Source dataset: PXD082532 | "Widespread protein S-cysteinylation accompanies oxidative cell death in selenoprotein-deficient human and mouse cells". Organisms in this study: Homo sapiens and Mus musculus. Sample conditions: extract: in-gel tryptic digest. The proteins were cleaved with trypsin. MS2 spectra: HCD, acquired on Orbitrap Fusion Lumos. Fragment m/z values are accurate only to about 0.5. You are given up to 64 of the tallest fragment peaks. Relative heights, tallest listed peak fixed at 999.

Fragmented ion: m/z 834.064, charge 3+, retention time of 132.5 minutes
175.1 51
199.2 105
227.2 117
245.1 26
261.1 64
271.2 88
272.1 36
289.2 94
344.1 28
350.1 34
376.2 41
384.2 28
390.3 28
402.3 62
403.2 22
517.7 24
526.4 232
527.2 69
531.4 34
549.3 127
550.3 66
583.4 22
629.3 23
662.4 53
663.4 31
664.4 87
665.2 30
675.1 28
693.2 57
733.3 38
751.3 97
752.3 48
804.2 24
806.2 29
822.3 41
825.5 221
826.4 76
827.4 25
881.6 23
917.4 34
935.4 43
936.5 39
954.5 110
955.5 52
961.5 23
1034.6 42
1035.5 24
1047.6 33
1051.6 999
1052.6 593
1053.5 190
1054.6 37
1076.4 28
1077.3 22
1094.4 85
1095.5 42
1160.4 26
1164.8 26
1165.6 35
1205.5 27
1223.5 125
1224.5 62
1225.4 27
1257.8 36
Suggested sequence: (+42.01)-VFIM(+15.99)DSC(+125.05)DELIPEYLNFIR 85%
PTMs: acetylation on the N-terminus, oxidation on M4 and N-ethylmaleimide on C7 | Elemental formula: C114H170N24O35S2 | Bonds covered: 12 of 18 | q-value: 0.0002
Peak identities: 175.1 is y1; 261.1 is a2; 271.2 is b2-H2O or y2-NH3; 289.2 is b2; 384.2 is b3-H2O; 402.3 is b3; 403.2 is b3 iso1; 526.4 is y8^2; 549.3 is y4 or b4; 662.4 is y5; 664.4 is b5; 665.2 is b5 iso1; 733.3 is b6-H2O; 751.3 is b6; 752.3 is b6 iso1; 825.5 is y6; 826.4 is y6 iso1; 954.5 is y7; 955.5 is y7 iso1; 961.5 is b7-H2O; 1034.6 is y8-NH3; 1035.5 is y8-NH3 iso1; 1051.6 is y8; 1052.6 is y8 iso1; 1076.4 is b8-H2O; 1077.3 is b8-H2O iso1; 1094.4 is b8; 1095.5 is b8 iso1; 1164.8 is y9; 1223.5 is b9; 1224.5 is b9 iso1